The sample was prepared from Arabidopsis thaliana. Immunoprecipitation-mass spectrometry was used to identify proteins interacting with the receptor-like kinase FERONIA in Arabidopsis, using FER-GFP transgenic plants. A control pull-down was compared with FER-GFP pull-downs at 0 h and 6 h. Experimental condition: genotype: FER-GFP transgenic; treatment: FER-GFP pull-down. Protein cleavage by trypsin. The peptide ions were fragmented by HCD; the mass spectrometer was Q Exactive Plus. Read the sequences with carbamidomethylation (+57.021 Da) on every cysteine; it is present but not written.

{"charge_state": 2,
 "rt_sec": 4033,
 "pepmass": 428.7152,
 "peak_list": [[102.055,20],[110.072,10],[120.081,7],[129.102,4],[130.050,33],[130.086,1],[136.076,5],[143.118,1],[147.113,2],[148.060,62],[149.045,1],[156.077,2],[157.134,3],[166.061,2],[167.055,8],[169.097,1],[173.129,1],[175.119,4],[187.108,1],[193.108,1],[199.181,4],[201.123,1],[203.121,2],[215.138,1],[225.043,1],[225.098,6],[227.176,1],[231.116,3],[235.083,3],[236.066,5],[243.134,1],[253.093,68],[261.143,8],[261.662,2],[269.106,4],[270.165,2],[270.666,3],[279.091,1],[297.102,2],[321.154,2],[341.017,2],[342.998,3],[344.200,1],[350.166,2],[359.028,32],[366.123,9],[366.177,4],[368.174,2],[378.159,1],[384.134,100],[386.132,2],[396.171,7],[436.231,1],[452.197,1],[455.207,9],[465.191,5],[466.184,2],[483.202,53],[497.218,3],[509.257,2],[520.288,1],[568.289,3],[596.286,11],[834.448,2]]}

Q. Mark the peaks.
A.
148.060 y1
261.143 y2
253.093 b2
384.134 b3
483.202 b4
596.286 b5
130.050 y1-H2O
243.134 y2-H2O
235.083 b2-H2O
366.123 b3-H2O
465.191 b4-H2O
225.098 a2
455.207 a4
568.289 a5
199.181 int(LL-CO)
203.121 int(MV-CO)
227.176 int(LL)
231.116 int(MV)
269.106 int(HM)
344.200 int(MVL)
368.174 int(HMV)
102.055 E immonium
110.072 H immonium

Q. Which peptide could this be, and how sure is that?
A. DHMVLLE - 0.98

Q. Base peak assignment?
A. The peak at m/z 384.134 is the ion b3, which here means the first 3 residues (DHM), charge 1+.

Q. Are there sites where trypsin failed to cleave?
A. No, none.